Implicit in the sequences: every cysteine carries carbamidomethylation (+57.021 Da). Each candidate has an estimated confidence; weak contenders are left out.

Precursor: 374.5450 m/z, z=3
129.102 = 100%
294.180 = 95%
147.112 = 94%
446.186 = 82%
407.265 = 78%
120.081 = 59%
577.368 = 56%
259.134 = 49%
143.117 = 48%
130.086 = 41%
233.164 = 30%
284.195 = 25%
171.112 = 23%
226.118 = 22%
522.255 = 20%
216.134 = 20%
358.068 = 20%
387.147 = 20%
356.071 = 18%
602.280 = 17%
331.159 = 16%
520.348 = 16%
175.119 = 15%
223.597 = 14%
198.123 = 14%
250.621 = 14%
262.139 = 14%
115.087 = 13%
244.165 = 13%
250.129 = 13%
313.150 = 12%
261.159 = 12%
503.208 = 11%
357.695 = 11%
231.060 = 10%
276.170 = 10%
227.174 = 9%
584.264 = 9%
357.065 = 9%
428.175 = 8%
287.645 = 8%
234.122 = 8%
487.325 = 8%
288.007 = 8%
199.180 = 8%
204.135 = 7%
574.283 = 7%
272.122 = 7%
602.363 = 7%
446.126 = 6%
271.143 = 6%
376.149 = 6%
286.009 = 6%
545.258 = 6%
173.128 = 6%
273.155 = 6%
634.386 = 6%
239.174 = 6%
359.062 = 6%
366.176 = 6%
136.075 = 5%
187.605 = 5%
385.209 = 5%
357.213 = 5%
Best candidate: SKDDVGLLFK
Probability: 99%
PTMs: none | Calculated mass: 1120.6128 Da | Precursor mass error: +0.3 ppm | Explained intensity: 71% | Backbone bonds with an ion: 8 of 9 | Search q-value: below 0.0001 | From protein: protein-histidine N-methyltransferase (Mp_7g19620, A0AAF6C1H8) | Organism: Marchantia polymorpha | Precursor neutral mass: 1120.613 Da
Assigned peaks: imm. F = 120.081; y1-H2O = 129.102; y1-NH3 = 130.086; int(GL-CO) = 143.117; y1 = 147.112; int(GL) = 171.112; b2-H2O = 198.123; int(LL-CO) = 199.180; y3^2 = 204.135; b2 = 216.134; b4^2 = 223.597; int(LL) = 227.174; int(DD) = 231.060; int(LF-CO) = 233.164; int(LF) = 261.159; int(DVG) = 272.122; y2-H2O = 276.170; int(GLL) = 284.195; y2 = 294.180; b3-H2O = 313.150; b3 = 331.159; int(DVGL) = 385.209; y3 = 407.265; b4-H2O = 428.175; b4 = 446.186; y4 = 520.348; b5 = 545.258; a6 = 574.283; y5 = 577.368; b6-H2O = 584.264; b6 = 602.280

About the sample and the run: This sample is of Marchantia polymorpha origin. The sample: run type: fraction series; material: thallus with rhizoids; pooled conditions: Tak-1, Tak-2, Mpfer-1, Mpmri-1; extract: strong cation exchange fractionation; fraction: SCX fraction 8. The proteins underwent trypsin digestion. Instrument: Q Exactive Plus (fragmentation by HCD).